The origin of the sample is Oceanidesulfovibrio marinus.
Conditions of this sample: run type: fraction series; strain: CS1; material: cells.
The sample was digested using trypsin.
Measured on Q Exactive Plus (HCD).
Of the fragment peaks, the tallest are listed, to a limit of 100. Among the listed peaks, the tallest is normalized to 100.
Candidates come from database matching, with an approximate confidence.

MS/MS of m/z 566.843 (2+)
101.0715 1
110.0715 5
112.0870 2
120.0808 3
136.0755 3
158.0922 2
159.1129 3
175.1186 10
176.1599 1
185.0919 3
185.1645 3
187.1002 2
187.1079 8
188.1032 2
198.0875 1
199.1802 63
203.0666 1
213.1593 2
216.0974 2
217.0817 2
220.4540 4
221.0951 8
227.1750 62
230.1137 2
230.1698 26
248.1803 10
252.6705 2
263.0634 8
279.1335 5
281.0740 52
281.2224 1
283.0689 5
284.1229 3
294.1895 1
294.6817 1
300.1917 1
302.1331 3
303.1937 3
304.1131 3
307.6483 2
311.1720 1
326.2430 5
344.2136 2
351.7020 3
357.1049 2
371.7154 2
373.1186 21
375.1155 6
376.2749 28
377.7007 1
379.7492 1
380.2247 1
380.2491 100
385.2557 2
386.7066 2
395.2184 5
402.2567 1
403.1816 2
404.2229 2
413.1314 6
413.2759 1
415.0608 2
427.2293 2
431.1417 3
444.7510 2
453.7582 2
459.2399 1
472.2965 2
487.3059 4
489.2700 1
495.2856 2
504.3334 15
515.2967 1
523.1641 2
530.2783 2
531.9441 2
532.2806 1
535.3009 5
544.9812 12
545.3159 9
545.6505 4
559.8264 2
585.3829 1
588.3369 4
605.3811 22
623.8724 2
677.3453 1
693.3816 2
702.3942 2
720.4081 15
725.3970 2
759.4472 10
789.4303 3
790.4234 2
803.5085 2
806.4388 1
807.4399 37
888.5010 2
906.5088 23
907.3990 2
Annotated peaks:
m/z 376.2749: y(1)
m/z 504.3334: y(2)
m/z 605.3811: y(3)
m/z 720.4081: y(4)
m/z 807.4399: y(5)
m/z 404.2229: y(5)^2
m/z 906.5088: y(6)
m/z 453.7582: y(6)^2
m/z 227.1750: b(2)
m/z 326.2430: b(3)
m/z 413.2759: b(4)
m/z 487.3059: y(2)-NH3
m/z 702.3942: y(4)-H2O
m/z 351.7020: y(4)-H2O^2
m/z 789.4303: y(5)-H2O
m/z 395.2184: y(5)-H2O^2
m/z 888.5010: y(6)-H2O
m/z 444.7510: y(6)-H2O^2
m/z 199.1802: a(2)
m/z 159.1129: internal VS-CO
m/z 185.1645: internal IV-CO
m/z 187.1079: internal VS
m/z 203.0666: internal SD
m/z 213.1593: internal IV
m/z 217.0817: internal DT
m/z 230.1137: internal TQ
m/z 284.1229: internal VSD-H2O
m/z 300.1917: internal IVS
m/z 302.1331: internal VSD
m/z 304.1131: internal SDT
m/z 403.1816: internal VSDT
m/z 101.0715: imm Q
m/z 230.1698: intact tag
Best match: LIVSDTQK[+229.1629]
Confidence: very high
Other candidates: nothing close
Molecular formula: C47[13C]4H90N11[15N]O16
Bonds covered: 6 of 7
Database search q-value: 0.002
Source protein: ACT domain-containing protein (DQK91_07130, A0A6P1ZK42)
Position in protein: 47-54
Protein's organism: Oceanidesulfovibrio marinus
Precursor neutral mass: 1131.671 Da
Residues the ladder does not order: none